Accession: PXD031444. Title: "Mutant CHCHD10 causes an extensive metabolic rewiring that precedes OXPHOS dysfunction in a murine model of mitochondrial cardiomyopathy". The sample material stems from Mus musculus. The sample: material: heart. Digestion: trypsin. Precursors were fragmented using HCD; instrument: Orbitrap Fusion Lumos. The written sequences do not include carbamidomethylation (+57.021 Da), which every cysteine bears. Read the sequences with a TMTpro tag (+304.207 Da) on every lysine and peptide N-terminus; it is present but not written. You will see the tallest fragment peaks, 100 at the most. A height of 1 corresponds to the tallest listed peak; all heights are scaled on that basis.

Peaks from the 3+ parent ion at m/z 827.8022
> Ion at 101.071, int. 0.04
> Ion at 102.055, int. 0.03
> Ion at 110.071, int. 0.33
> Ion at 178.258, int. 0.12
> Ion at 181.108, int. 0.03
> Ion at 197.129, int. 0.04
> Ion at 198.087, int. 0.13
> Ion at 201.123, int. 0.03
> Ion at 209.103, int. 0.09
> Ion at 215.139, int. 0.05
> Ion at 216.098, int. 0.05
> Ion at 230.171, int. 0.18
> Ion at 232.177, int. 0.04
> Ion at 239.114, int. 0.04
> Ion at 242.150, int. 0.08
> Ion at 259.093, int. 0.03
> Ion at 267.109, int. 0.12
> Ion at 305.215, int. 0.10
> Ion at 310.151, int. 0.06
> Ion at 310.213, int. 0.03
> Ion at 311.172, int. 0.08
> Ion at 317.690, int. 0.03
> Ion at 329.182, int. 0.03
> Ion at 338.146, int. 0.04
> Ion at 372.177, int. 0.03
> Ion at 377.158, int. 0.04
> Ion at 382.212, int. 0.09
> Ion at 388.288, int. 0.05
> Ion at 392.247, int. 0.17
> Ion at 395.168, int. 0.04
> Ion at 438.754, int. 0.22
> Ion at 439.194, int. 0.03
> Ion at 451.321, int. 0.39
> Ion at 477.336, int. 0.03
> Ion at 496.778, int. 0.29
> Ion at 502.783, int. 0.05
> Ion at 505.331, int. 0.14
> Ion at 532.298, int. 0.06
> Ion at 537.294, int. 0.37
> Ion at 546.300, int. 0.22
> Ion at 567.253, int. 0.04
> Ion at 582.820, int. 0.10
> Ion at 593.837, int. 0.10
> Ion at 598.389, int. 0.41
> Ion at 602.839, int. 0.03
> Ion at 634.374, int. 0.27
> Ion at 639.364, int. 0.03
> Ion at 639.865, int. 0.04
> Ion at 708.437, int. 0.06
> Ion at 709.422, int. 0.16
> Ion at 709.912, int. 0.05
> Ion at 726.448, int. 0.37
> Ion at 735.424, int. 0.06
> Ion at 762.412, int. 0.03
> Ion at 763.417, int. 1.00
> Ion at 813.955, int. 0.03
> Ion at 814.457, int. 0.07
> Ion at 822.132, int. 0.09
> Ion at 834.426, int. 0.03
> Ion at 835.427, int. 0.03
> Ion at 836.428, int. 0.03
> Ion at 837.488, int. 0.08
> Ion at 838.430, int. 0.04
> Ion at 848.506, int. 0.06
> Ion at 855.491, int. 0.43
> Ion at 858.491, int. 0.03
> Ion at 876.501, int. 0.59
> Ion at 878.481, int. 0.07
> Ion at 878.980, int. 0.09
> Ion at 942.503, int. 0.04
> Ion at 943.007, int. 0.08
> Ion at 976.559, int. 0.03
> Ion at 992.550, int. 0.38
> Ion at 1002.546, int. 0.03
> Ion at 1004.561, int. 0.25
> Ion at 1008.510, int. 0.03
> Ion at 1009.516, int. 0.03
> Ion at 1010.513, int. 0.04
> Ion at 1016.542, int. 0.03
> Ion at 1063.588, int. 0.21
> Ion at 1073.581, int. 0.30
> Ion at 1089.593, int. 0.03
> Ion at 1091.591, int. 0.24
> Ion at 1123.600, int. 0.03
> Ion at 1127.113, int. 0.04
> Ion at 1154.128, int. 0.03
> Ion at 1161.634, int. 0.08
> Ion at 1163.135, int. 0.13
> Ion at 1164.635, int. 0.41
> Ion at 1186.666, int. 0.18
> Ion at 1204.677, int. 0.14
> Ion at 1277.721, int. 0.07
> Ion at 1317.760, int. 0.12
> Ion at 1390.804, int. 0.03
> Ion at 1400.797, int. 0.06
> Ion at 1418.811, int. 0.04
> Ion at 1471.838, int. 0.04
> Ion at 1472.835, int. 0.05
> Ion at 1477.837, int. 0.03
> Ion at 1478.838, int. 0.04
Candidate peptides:
1. SIEEIQSLITAHEQFK 99%
Molecular formula: C99[13C]14H183N23[15N]4O34 | Calculated monoisotopic mass: 2480.3772 Da | Share of listed intensity explained: 80% | Protein's organism: Mus musculus | Measured neutral mass: 2480.385 Da | Cleavage: one end was not made by the enzyme
Fragment ions:
mz,ion
101.07,imm Q
102.06,imm E
110.07,imm H
181.11,internal AH-CO
197.13,internal IT-H2O
198.09,internal QS-H2O
201.12,internal SL
209.10,internal AH
215.14,internal IT
216.10,internal QS
239.11,internal HE-CO
242.15,internal IQ
259.09,internal EE
267.11,internal HE
305.22,whole tag
310.15,internal TAH
311.17,internal IQS-H2O
329.18,internal IQS
338.15,internal AHE
372.18,internal IEE
377.16,internal HEQ-H2O
392.25,b1
395.17,internal HEQ
439.19,internal TAHE
451.32,y1
477.34,a2
496.78,y5++
505.33,b2
532.30,y6++
582.82,y7++
598.39,y2
634.37,b3
639.36,y8++
639.87,y8++ 13C
708.44,y3-H2O
709.42,y3-NH3
726.45,y3
735.42,a4
763.42,b4
813.96,b12++
822.13,precursor-NH3+++
837.49,y4-H2O
848.51,a5
855.49,y4
858.49,b5-H2O
876.50,b5
878.48,b13++
878.98,b13++ 13C
942.50,b14++
943.01,b14++ 13C
976.56,a6
992.55,y5
1004.56,b6
1063.59,y6
1073.58,b7-H2O
1091.59,b7
1164.64,y7
1186.67,b8-H2O
1204.68,b8
1277.72,y8
1317.76,b9
1390.80,y9
1400.80,b10-H2O
1418.81,b10
1471.84,b11-H2O
1472.84,b11-H2O 13C
1477.84,y10
1478.84,y10 13C